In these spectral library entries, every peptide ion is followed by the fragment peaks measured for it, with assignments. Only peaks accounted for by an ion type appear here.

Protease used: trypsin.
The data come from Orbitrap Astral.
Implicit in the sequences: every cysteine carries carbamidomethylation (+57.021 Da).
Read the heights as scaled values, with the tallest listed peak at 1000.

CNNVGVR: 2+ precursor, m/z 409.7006
133.043: 656 a1; 175.119: 854 y1; 258.054: 426 b2-NH3; 274.187: 264 y2; 275.080: 361 b2
331.208: 1000 y3; 372.097: 332 b3-NH3; 389.124: 250 b3; 400.695: 537 parent-H2O++; 430.277: 278 y4
544.319: 982 y5; 658.361: 384 y6
Estimated confidence: 0.99

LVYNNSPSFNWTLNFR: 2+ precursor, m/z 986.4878
120.081: 125 immonium F; 136.076: 500 immonium Y; 175.119: 156 y1; 185.165: 351 a2; 213.160: 307 b2
229.093: 89 NN internal; 278.113: 276 YN internal; 322.187: 118 y2; 392.156: 216 YNN internal; 436.230: 251 y3
479.188: 149 YNNS internal; 490.266: 100 b4; 549.314: 122 y4; 650.362: 265 y5; 674.312: 70 b6-NH3
836.442: 213 y6; 950.484: 243 y7; 1097.555: 76 y8; 1098.556: 89 y8 isotope; 1184.584: 112 y9
1263.629: 71 y10-H2O; 1281.636: 1000 y10; 1368.668: 288 y11; 1482.711: 151 y12; 1579.731: 109 y13-NH3
1596.757: 96 y13
Estimated confidence: 0.99